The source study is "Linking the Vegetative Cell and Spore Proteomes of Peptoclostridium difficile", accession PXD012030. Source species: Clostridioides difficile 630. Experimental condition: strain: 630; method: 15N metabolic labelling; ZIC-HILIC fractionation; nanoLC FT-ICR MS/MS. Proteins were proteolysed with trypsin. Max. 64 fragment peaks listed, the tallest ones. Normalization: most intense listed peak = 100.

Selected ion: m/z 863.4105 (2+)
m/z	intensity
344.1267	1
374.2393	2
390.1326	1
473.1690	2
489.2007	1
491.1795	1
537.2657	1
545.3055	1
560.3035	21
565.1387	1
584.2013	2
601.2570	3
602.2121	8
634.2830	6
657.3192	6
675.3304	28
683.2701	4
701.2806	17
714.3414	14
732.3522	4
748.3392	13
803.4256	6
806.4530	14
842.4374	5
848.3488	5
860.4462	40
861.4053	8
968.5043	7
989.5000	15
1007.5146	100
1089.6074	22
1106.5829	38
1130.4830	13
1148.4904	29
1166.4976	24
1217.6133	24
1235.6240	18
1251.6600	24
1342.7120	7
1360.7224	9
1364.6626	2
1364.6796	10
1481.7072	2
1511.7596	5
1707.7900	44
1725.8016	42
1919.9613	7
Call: ETMEEVFGKDGENIK
Est. probability: 99%
Formula: C73H116N18O28S
Calculated mass: 1724.7927 Da
Share of listed intensity explained: 66%
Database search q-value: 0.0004
Protein's organism: Clostridioides difficile
Residues the ladder does not order: E1-M3, G11-E12, N13-K15
Annotated peaks:
344.1267	1	b3-H2O
374.2393	2	y3
390.1326	1	MEE internal
473.1690	2	b4-H2O
489.2007	1	MEEV internal
491.1795	1	b4
537.2657	1	none
545.3055	1	none
560.3035	21	y5
565.1387	1	none
584.2013	2	none
601.2570	3	none
602.2121	8	b5-H2O
634.2830	6	none
657.3192	6	y6-H2O
675.3304	28	y6
683.2701	4	none
701.2806	17	b6-H2O
714.3414	14	none
732.3522	4	none
748.3392	13	none
803.4256	6	y7
806.4530	14	none
842.4374	5	y8-H2O
848.3488	5	b7-H2O
860.4462	40	y8
861.4053	8	none
968.5043	7	none
989.5000	15	y9-H2O
1007.5146	100	y9
1089.6074	22	none
1106.5829	38	y10
1130.4830	13	none
1148.4904	29	b10-H2O
1166.4976	24	b10
1217.6133	24	y11-H2O
1235.6240	18	y11
1251.6600	24	none
1342.7120	7	none
1360.7224	9	none
1364.6626	2	y12
1364.6796	10	none
1481.7072	2	none
1511.7596	5	none
1707.7900	44	none
1725.8016	42	p
1919.9613	7	none